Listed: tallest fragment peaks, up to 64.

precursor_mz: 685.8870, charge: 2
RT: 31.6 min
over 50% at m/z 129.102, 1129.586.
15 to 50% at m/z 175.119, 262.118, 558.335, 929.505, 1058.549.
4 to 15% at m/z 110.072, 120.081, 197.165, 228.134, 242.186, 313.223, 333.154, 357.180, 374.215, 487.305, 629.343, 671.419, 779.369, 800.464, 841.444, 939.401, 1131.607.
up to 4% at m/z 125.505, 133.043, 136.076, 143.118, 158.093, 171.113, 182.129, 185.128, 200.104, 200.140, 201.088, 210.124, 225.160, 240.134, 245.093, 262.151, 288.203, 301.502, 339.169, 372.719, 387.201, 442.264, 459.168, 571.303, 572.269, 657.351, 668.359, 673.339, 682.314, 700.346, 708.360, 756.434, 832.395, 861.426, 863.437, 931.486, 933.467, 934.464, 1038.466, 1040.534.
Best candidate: LKAEEEIAIAQR
Reliability: 99%
Mass error: +2.1 ppm
Intensity explained: 45%
Order not fixed by the main ion series: A8-I9, A10-Q11
What each peak is: y1+ +R = 175.119; y3+ +AQ = 374.215; y5+ +AI = 558.335; y6+ +I = 671.419; y7+ +E = 800.464; y8+ +E = 929.505; y9+ +E = 1058.549; y10+ +A = 1129.586; y11++ +K = 629.343; b2+ +LK = 242.186; b3+ +A = 313.223; b4+ +E = 442.264; b5+ +E = 571.303; b6+ +E = 700.346; y1-NH3+ = 158.093; y9-H2O+ = 1040.534; b2-NH3+ = 225.160; int. IA = 185.128; int. AQ = 200.104; int. KA = 200.140; int. AE = 201.088

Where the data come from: Species sampled: Streptomyces peucetius subsp. caesius. Digestion was done with trypsin. Run on Q Exactive HF, fragmented with HCD.